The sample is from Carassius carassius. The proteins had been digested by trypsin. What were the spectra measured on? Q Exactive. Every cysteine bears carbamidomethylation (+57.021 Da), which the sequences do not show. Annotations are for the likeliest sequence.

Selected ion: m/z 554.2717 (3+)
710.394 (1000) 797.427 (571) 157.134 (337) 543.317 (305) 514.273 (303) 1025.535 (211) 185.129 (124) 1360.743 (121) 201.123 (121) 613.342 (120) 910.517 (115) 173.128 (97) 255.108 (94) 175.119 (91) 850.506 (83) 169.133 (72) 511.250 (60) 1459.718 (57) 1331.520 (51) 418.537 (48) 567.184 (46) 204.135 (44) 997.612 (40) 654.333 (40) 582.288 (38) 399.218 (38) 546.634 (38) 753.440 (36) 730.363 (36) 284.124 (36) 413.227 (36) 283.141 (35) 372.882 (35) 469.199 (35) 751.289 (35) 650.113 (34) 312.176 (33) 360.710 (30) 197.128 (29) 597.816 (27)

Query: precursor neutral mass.
With 1.00728 as the proton mass, (m/z − 1.00728) × 3 = 1659.793 Da.

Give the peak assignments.
175.119: y1 +R
312.176: y2 +H
413.227: y3 +T
514.273: y4 +T
613.342: y5 +V
710.394: y6 +P
797.427: y7 +S
399.218: y7 2+
910.517: y8 +I
1025.535: y9 +D
185.129: b2 +AI
654.333: y12-H3PO4 2+
157.134: a2
169.133: internal-PV-CO
173.128: internal-IS-CO
197.128: internal-PV
201.123: internal-IS

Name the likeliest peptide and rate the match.
1. AIANS[+79.9663]VDISPVTTHR	0.99

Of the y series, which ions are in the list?
y1, y2, y3, y4, y5, y6, y7, y8 and y9.

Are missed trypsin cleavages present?
There are none.

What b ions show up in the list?
b2.